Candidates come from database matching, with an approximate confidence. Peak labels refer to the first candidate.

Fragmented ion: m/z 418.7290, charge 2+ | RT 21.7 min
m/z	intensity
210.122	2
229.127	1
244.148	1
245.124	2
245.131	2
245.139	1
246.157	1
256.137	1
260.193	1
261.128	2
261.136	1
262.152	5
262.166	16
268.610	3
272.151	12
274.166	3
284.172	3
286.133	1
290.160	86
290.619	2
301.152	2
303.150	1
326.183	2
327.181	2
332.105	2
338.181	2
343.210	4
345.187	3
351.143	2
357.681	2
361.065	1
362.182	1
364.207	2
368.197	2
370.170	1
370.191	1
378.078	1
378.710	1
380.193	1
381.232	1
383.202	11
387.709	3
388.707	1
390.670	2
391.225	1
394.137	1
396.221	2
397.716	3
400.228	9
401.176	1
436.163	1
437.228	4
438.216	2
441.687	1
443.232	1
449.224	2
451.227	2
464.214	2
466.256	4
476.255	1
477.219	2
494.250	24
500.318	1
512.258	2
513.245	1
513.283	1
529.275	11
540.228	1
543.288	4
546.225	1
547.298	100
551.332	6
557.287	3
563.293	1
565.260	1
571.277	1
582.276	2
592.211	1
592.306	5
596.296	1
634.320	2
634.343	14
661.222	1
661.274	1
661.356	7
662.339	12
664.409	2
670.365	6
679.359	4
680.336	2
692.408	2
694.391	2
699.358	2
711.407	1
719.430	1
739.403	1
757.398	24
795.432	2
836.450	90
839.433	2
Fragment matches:
229.127  y2-NH3+
246.157  y2+
383.202  b3+
437.228  y4-NH3+
634.343  a6+
662.339  b6+
680.336  y6+
836.450  precursor+
Candidate peptides: {"RPEHAAR": 0.85}
Mods: none
Formula: C34H57N15O10
Monoisotopic mass: 835.4413 Da
Explained intensity: 23%
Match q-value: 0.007
Source protein: Uncharacterized protein (CA606_18510, A0A290MW94)
Position in protein: 2-8
Organism: Caulobacter vibrioides
Residues the ladder does not order: P2-E3, H4-A5

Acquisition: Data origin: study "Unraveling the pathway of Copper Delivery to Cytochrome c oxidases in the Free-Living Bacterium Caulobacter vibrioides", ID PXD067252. Source organism: Caulobacter vibrioides NA1000. The proteins were cleaved with trypsin. Instrument used: timsTOF Pro.